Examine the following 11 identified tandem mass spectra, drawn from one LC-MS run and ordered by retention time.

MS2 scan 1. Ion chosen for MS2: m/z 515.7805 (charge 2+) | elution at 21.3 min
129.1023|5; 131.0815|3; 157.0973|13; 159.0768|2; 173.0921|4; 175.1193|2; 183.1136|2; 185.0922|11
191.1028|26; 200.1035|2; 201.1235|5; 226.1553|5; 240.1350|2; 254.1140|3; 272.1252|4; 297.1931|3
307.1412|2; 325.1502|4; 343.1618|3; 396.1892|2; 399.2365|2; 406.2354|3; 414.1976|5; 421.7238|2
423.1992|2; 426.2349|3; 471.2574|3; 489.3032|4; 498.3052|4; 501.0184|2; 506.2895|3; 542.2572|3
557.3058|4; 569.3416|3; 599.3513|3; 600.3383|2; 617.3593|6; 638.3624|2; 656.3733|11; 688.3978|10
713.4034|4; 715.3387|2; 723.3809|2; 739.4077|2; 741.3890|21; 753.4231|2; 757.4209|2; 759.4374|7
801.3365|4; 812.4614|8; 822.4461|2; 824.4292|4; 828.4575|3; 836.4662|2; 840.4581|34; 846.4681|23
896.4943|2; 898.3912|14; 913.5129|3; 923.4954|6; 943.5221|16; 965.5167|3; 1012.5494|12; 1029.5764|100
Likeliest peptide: SPSAAQKAVTA
Confidence: 99%
Also possible: none found
Calculated monoisotopic mass: 1029.5455 Da | Species: Homo sapiens | Stretches of unproven order: K7-A8
Assignments: 131.0815 (int SA-CO), 157.0973 (a2+), 159.0768 (int SA), 173.0921 (y2-H2O+), 183.1136 (int VT-H2O), 185.0922 (b2+), 191.1028 (y2+), 200.1035 (int AQ), 201.1235 (int VT), 254.1140 (b3-H2O+), 272.1252 (b3+), 325.1502 (b4-H2O+), 343.1618 (b4+), 396.1892 (b5-H2O+), 399.2365 (int AAQK), 414.1976 (b5+), 471.2574 (b10++), 489.3032 (y5+), 542.2572 (b6+), 599.3513 (y6-H2O+), 600.3383 (y6-NH3+), 617.3593 (y6+), 688.3978 (y7+), 723.3809 (b8-H2O+), 741.3890 (b8+), 759.4374 (y8+), 812.4614 (a9+), 822.4461 (b9-H2O+), 828.4575 (y9-H2O+), 840.4581 (b9+), 846.4681 (y9+), 923.4954 (b10-H2O+), 943.5221 (y10+)

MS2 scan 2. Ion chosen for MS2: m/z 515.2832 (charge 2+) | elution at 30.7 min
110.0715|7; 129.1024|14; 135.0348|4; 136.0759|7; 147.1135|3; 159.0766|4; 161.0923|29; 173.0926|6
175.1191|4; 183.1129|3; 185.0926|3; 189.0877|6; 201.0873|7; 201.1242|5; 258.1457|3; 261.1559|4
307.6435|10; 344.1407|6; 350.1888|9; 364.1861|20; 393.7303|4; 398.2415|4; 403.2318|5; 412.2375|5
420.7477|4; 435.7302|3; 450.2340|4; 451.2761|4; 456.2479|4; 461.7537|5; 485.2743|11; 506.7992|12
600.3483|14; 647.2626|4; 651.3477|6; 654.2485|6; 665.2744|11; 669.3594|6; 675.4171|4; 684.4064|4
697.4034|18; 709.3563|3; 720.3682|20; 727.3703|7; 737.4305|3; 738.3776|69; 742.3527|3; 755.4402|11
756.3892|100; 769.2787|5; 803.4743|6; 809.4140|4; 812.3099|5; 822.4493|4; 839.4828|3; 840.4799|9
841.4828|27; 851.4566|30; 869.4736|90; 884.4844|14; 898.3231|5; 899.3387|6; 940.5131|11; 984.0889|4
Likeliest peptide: KPTASPSSIAA
Confidence: 99%
Also possible: none found
Calculated monoisotopic mass: 1028.5502 Da | Species: Homo sapiens | Stretches of unproven order: K1-A4, P6-S7
Assignments: 159.0766 (int AS), 161.0923 (y2+), 173.0926 (int TA), 183.1129 (int SI-H2O), 185.0926 (int SP), 201.1242 (int SI), 398.2415 (b4+), 456.2479 (int PSSIA), 461.7537 (b10-H2O++), 485.2743 (b5+), 651.3477 (b7-H2O+), 669.3594 (b7+), 738.3776 (b8-H2O+), 756.3892 (b8+), 841.4828 (a9+), 851.4566 (b9-H2O+), 869.4736 (b9+), 940.5131 (b10+)

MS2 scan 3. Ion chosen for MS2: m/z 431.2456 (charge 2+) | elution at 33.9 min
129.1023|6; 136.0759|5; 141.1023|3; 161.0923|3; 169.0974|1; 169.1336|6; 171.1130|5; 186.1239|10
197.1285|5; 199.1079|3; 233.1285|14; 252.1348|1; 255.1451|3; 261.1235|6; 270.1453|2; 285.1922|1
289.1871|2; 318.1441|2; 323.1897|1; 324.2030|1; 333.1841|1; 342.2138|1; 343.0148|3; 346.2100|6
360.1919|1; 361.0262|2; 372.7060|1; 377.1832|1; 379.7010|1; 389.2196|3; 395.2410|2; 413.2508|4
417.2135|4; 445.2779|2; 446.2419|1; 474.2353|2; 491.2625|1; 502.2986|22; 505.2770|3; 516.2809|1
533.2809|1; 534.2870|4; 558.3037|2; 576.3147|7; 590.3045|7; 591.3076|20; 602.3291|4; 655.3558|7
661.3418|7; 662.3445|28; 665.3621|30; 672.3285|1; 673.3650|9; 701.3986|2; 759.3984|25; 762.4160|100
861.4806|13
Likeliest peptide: VPYGVGKAA
Confidence: 99%
Also possible: none found
Calculated monoisotopic mass: 860.4756 Da | Species: Homo sapiens | Stretches of unproven order: none
Assignments: 136.0759 (Y immonium), 161.0923 (y2+), 169.1336 (a2+), 186.1239 (int GK), 197.1285 (b2+), 233.1285 (int PY-CO), 261.1235 (int PY), 285.1922 (int VGK), 289.1871 (y3+), 318.1441 (int PYG), 333.1841 (y7++), 342.2138 (int GVGK), 346.2100 (y4+), 360.1919 (b3+), 377.1832 (int YGVG), 389.2196 (a4+), 417.2135 (b4+), 445.2779 (y5+), 474.2353 (int PYGVG), 502.2986 (y6+), 516.2809 (b5+), 602.3291 (int PYGVGK), 665.3621 (y7+), 701.3986 (b7+), 762.4160 (y8+), 861.4806 (prec+)
Another precursor seems to contribute: TPAGGGFPR, 2+, precursor 430.23. Ions: 199.1079 (b2+), 270.1453 (b3+), 533.2809 (y5+), 590.3045 (y6+), 661.3418 (y7+)

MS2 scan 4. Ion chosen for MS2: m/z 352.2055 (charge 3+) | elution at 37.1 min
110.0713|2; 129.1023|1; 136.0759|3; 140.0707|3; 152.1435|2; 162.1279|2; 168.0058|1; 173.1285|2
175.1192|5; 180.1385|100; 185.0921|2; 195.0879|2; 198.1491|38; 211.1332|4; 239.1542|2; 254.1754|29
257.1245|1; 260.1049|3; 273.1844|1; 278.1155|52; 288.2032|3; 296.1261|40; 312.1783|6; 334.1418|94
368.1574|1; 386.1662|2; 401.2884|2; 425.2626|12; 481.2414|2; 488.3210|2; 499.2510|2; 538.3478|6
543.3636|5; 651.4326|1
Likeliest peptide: QTSSLIIHR
Confidence: 90%
Also possible: none found
Calculated monoisotopic mass: 1053.5931 Da | Stretches of unproven order: Q1-S4
Assignments: 110.0713 (H immonium), 175.1192 (y1+), 312.1783 (y2+), 386.1662 (b4-H2O+), 425.2626 (y3+), 499.2510 (b5-H2O+), 538.3478 (y4+), 651.4326 (y5+)

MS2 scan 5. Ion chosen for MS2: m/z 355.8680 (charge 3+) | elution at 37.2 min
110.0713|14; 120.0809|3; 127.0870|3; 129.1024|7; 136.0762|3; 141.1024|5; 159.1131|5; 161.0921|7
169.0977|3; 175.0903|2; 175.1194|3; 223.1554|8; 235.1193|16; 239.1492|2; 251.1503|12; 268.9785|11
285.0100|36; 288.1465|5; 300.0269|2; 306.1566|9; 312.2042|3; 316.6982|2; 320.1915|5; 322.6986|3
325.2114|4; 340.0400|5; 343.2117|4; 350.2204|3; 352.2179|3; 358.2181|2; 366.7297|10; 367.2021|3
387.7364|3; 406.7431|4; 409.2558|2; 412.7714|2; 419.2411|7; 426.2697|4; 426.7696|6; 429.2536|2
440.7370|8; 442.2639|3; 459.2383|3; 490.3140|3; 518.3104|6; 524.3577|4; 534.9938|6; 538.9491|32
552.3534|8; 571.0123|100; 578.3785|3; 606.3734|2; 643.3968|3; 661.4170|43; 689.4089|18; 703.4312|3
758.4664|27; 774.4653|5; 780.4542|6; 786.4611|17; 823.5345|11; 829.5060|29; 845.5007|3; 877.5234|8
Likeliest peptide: APHLVKGAMAA
Confidence: 90%
Also possible: none found
Calculated monoisotopic mass: 1064.5801 Da | Species: Homo sapiens | Stretches of unproven order: A1-P2, K6-G7
Assignments: 110.0713 (H immonium), 141.1024 (a2+), 161.0921 (y2+), 169.0977 (b2+), 288.1465 (b3-H2O+), 306.1566 (b3+), 343.2117 (b7-H2O++), 352.2179 (b7++), 387.7364 (b8++), 419.2411 (b4+), 440.7370 (y9-NH3++), 490.3140 (a5+), 518.3104 (b5+), 703.4312 (b7+), 774.4653 (b8+)

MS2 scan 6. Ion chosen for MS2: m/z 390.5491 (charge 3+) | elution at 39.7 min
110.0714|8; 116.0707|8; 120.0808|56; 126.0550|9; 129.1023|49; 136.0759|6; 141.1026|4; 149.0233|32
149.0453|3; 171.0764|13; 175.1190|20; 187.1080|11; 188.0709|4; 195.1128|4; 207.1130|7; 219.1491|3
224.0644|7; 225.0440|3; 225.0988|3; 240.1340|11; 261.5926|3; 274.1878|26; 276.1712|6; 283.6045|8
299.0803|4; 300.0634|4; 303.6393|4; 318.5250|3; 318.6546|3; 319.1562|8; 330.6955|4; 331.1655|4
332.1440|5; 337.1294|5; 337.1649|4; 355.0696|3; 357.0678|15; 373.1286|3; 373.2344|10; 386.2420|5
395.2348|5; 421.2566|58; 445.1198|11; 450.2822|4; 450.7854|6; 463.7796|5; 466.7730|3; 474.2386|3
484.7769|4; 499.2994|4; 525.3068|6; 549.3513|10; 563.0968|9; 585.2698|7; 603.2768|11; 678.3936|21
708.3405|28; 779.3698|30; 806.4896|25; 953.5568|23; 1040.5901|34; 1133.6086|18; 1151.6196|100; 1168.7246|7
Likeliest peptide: ESFKEKFVR
Confidence: 99%
Also possible: none found
Calculated monoisotopic mass: 1168.6241 Da | Species: Homo sapiens | Stretches of unproven order: none
Assignments: 120.0808 (F immonium), 175.1190 (y1+), 274.1878 (y2+), 318.5250 (y7+++), 330.6955 (y5-H2O++), 386.2420 (int KEK), 395.2348 (y6-NH3++), 421.2566 (y3+), 474.2386 (b4-H2O+), 549.3513 (y4+), 603.2768 (b5-H2O+), 678.3936 (y5+), 806.4896 (y6+), 953.5568 (y7+), 1040.5901 (y8+)

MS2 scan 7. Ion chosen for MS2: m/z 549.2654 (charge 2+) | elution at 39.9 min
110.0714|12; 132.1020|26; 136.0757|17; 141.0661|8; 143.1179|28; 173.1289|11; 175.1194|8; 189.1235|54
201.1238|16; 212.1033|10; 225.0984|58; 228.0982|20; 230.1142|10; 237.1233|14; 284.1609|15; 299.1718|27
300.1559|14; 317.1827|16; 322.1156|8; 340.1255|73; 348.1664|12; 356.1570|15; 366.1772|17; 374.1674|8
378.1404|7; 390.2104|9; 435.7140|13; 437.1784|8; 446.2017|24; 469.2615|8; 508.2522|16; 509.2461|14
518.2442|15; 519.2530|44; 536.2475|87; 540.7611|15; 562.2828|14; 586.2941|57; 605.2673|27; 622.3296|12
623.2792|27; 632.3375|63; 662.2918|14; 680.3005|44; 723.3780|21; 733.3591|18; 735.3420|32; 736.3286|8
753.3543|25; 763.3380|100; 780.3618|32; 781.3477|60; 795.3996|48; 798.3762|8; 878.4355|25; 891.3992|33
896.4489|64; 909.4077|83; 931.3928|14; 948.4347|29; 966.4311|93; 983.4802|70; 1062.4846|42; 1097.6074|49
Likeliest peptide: SHDPVSGTQGL
Confidence: 99%
Also possible: none found
Calculated monoisotopic mass: 1096.5149 Da | Species: Homo sapiens | Stretches of unproven order: S1-H2
Assignments: 110.0714 (H immonium), 132.1020 (y1+), 189.1235 (y2+), 212.1033 (int TQ-H2O), 225.0984 (b2+), 230.1142 (int TQ), 284.1609 (int PVS), 299.1718 (y3-H2O+), 300.1559 (y3-NH3+), 317.1827 (y3+), 322.1156 (b3-H2O+), 340.1255 (b3+), 374.1674 (int SGTQ), 437.1784 (b4+), 446.2017 (b9-H2O++), 508.2522 (a5+), 536.2475 (b5+), 562.2828 (y6+), 605.2673 (b6-H2O+), 623.2792 (b6+), 662.2918 (b7-H2O+), 680.3005 (b7+), 753.3543 (a8+), 763.3380 (b8-H2O+), 781.3477 (b8+), 891.3992 (b9-H2O+), 909.4077 (b9+), 966.4311 (b10+)

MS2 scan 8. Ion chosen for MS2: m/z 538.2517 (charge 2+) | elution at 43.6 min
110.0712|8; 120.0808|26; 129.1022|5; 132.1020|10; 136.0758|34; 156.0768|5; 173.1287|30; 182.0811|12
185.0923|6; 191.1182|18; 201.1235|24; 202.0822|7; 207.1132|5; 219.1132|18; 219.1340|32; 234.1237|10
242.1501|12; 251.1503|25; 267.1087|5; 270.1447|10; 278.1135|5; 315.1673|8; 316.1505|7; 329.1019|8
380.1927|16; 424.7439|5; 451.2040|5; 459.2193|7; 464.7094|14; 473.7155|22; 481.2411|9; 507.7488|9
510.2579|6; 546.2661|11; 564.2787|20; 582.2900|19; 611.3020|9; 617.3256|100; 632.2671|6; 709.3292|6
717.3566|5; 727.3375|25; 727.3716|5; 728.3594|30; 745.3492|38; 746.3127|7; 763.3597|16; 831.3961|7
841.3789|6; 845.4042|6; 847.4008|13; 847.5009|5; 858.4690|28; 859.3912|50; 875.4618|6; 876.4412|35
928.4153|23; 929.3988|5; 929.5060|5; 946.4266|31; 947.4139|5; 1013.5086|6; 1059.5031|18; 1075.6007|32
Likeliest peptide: ETSFTKEAY
Confidence: 90%
Also possible: none found
Calculated monoisotopic mass: 1074.4870 Da | Stretches of unproven order: E1-T2, S3-F4, K6-A8
Assignments: 120.0808 (F immonium), 136.0758 (Y immonium), 182.0811 (y1+), 510.2579 (y4+), 611.3020 (y5+), 845.4042 (y7+)

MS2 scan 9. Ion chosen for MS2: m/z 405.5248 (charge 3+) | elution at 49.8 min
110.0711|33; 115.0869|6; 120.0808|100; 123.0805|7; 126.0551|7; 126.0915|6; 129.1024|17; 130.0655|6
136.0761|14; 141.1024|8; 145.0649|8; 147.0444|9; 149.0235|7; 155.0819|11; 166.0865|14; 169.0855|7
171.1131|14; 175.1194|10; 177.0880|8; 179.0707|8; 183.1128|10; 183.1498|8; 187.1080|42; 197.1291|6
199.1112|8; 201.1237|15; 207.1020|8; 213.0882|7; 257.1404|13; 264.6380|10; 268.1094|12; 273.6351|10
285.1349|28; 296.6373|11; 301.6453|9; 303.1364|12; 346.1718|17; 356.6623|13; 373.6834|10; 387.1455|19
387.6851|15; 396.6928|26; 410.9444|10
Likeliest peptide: FHSRYTEQF
Confidence: 98%
Also possible: none found
Calculated monoisotopic mass: 1213.5516 Da | Species: Homo sapiens | Stretches of unproven order: F1-H2, S3-R4, E7-Q8
Assignments: 110.0711 (H immonium), 120.0808 (F immonium), 136.0761 (Y immonium), 166.0865 (y1+), 257.1404 (a2+), 264.6380 (b4++), 285.1349 (b2+), 346.1718 (b5++), 387.6851 (b6-H2O++), 396.6928 (b6++)

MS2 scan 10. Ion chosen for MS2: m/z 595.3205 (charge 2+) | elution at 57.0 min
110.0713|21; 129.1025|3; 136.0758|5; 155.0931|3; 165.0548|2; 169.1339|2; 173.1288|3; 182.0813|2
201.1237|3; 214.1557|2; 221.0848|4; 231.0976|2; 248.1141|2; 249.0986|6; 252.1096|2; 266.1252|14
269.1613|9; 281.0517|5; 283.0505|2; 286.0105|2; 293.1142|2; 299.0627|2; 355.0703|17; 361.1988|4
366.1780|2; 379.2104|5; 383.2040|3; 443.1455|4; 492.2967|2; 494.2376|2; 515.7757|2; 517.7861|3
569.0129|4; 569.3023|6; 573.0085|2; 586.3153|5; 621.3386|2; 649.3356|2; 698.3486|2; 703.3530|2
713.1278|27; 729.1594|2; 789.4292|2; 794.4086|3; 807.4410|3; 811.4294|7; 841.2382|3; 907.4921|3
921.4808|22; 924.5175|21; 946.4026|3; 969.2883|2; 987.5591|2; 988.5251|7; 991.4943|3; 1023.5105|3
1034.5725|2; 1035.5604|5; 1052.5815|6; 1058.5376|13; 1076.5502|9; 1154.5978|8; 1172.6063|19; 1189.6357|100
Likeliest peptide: HQILESVNHI
Confidence: 99%
Also possible: none found
Calculated monoisotopic mass: 1188.6251 Da | Species: Homo sapiens | Stretches of unproven order: S6-V7
Assignments: 110.0713 (H immonium), 248.1141 (b2-H2O+), 249.0986 (b2-NH3+), 266.1252 (b2+), 269.1613 (y2+), 361.1988 (b3-H2O+), 366.1780 (y3-NH3+), 379.2104 (b3+), 383.2040 (y3+), 492.2967 (b4+), 517.7861 (y9-H2O++), 569.3023 (y5+), 586.3153 (prec-H2O++), 621.3386 (b5+), 698.3486 (y6+), 789.4292 (b7-H2O+), 794.4086 (y7-NH3+), 807.4410 (b7+), 811.4294 (y7+), 907.4921 (y8-NH3+), 921.4808 (b8+), 924.5175 (y8+), 1034.5725 (y9-H2O+), 1035.5604 (y9-NH3+), 1052.5815 (y9+), 1058.5376 (b9+), 1189.6357 (prec+)

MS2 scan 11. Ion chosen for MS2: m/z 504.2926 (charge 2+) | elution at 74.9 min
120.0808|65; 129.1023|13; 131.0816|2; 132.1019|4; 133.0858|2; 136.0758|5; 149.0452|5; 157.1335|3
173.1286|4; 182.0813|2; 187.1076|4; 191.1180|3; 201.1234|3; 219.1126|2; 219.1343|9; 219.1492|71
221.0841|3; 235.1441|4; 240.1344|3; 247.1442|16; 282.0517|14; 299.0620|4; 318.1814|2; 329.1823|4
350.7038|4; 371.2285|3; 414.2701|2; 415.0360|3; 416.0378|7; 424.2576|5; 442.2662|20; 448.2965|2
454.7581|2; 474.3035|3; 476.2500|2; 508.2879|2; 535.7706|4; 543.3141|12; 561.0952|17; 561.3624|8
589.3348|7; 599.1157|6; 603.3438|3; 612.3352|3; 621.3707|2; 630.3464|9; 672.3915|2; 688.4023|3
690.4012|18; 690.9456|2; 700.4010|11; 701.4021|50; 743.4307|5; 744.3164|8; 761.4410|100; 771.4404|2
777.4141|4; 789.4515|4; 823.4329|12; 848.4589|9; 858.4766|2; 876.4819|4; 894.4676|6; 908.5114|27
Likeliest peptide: VFAEKITSL
Confidence: 99%
Also possible: none found
Calculated monoisotopic mass: 1006.5699 Da | Species: Homo sapiens | Stretches of unproven order: K5-I6
Assignments: 120.0808 (F immonium), 132.1019 (y1+), 191.1180 (int FA-CO), 201.1234 (y2-H2O+), 219.1126 (int FA), 219.1343 (y2+), 219.1492 (a2+), 247.1442 (b2+), 318.1814 (b3+), 329.1823 (int AEK), 371.2285 (int EKI), 442.2662 (int AEKI), 454.7581 (y8++), 476.2500 (int FAEK), 561.3624 (y5+), 672.3915 (y6-H2O+), 688.4023 (b6+), 690.4012 (y6+), 743.4307 (y7-H2O+), 761.4410 (y7+), 771.4404 (b7-H2O+), 789.4515 (b7+), 858.4766 (b8-H2O+), 876.4819 (b8+), 908.5114 (y8+)

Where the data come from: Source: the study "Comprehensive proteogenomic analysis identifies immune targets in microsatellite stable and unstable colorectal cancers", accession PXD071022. Sample source (organism): Homo sapiens. Sample conditions: material: primary tumor tissue (colon); clinical group: colorectal adenocarcinoma; extract: HLA class I peptides (W6/32 immunoprecipitation). The peptides were analyzed without enzymatic digestion. Data were collected on Orbitrap Ascend.